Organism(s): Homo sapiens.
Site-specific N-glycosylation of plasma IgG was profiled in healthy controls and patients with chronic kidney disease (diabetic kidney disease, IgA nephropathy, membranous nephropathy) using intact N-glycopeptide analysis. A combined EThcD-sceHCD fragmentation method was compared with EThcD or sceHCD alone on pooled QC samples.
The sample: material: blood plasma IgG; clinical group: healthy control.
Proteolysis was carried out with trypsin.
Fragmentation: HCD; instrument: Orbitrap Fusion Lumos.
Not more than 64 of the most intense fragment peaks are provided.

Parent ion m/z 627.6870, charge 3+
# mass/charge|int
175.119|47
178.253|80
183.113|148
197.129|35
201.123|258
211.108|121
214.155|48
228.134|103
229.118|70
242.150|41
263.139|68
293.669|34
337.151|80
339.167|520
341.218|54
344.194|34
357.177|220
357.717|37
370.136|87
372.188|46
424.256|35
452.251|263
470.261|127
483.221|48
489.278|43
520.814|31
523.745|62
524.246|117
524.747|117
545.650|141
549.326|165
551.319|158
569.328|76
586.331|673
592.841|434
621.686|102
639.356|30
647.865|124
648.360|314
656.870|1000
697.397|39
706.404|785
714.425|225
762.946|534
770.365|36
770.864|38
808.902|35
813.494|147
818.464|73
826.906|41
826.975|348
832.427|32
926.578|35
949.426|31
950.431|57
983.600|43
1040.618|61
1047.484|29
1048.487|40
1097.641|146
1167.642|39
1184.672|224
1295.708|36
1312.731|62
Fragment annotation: 586.331 -> y6, 648.360 -> y13-H2O++, 714.425 -> y7, 357.177 -> int. GAEV, 551.319 -> b5-NH3, 211.108 -> b2-NH3, 228.134 -> b2, 621.686 -> parent-H2O+++, 818.464 -> y16-H2O++, 341.218 -> b3, 175.119 -> y1, 372.188 -> int. VQSG, 489.278 -> y5, 697.397 -> y7-NH3, 1167.642 -> b11, 357.717 -> y7++, 1295.708 -> y13-H2O, 293.669 -> y6++, 344.194 -> y3-NH3
Putative peptide: VQLVQSGAEVRKPGASVR
Confidence: 65%
Could also be: none
Measured neutral mass: 1880.039 Da